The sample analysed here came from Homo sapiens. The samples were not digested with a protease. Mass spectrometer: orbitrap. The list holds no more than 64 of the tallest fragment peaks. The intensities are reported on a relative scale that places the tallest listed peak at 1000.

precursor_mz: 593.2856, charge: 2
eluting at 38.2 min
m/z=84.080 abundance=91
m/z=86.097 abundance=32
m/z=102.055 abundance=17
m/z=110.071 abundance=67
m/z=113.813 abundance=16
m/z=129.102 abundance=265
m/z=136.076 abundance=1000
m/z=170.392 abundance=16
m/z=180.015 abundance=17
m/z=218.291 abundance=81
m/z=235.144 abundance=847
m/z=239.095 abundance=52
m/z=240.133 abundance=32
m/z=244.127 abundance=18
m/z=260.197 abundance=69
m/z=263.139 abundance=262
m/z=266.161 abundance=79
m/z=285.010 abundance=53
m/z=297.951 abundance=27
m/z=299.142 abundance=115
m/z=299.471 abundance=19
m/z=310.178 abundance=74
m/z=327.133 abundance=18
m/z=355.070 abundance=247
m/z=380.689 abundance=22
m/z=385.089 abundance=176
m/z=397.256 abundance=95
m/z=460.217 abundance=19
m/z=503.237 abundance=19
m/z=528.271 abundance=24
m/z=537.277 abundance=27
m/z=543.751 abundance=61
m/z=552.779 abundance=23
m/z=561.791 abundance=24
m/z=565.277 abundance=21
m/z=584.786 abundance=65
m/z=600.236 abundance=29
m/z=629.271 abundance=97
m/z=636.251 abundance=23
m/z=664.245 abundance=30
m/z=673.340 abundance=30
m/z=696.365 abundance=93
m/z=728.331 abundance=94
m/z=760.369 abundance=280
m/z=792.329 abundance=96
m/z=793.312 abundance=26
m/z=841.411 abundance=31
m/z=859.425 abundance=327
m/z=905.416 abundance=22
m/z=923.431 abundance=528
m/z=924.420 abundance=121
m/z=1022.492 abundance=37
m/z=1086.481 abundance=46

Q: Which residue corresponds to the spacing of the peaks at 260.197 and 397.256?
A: The step is 137.059; histidine (H) has residue mass 137.059 and matches it.

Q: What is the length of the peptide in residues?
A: Number of residues: 9.

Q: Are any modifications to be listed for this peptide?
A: Yes, it is modified: oxidation on M6.

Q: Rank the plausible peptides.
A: VYYSEM(ox)HKI
Conf.: secure, 99%

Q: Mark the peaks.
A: 260.197 [y2], 397.256 [y3], 673.340 [y5], 760.369 [y6], 380.689 [y6 2+], 923.431 [y7], 1086.481 [y8], 543.751 [y8 2+], 263.139 [b2], 696.365 [y6-CH4SO], 905.416 [y7-H2O], 1022.492 [y8-CH4SO], 235.144 [a2], 266.161 [int(HK)], 299.142 [int(YY-CO)], 327.133 [int(YY)], 84.080 [immonium K-NH3], 86.097 [immonium L/I], 102.055 [immonium E], 110.071 [immonium H], 136.076 [immonium Y]